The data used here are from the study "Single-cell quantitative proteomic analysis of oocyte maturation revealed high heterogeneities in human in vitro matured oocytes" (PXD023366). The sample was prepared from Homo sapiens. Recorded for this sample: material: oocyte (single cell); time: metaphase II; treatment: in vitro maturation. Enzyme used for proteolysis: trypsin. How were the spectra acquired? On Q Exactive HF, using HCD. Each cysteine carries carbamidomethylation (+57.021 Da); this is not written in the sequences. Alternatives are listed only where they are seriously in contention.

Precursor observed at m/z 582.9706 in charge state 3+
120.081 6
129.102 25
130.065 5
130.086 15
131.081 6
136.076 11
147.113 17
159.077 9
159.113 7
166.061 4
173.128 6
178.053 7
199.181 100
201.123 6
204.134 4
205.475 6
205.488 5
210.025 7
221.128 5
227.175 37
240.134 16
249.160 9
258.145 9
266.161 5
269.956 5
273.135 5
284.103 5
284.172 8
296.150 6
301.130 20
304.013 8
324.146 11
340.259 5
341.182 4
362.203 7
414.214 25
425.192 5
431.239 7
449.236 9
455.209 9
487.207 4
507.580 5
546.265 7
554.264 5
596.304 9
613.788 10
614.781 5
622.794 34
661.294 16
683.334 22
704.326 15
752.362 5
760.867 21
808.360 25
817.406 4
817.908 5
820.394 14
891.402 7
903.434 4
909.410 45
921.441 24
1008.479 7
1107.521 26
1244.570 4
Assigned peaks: 120.081 is imm(F) | 129.102 is y1-H2O | 130.086 is y1-NH3 | 136.076 is imm(Y) | 147.113 is y1 | 199.181 is a2 | 227.175 is b2 | 258.145 is y2-NH3 | 273.135 is int(YH-CO) | 296.150 is int(HW-CO) | 301.130 is int(YH) | 324.146 is int(HW) | 340.259 is b3 | 362.203 is y3 | 414.214 is int(LYH) | 425.192 is int(HWT) | 449.236 is y4 | 487.207 is int(YHW) | 507.580 is y12^3 | 554.264 is y9^2 | 596.304 is y5 | 613.788 is y10-H2O^2 | 622.794 is y10^2 | 683.334 is y6 | 704.326 is y11^2 | 760.867 is y12^2 | 817.406 is y13^2 | 817.908 is y13^2 13C | 820.394 is y7 | 903.434 is y8-H2O | 921.441 is y8 | 1107.521 is y9 | 1244.570 is y10
Suggested sequence: LILYHWTHSFSSQK
Assignment confidence: 99%
Molecular formula: C83H119N21O21
Theoretical neutral mass: 1745.8889 Da
Mass error: +0.6 ppm
Matched intensity: 66%
Species: Homo sapiens
Neutral mass: 1745.890 Da
Order not fixed by the main ion series: S12-Q13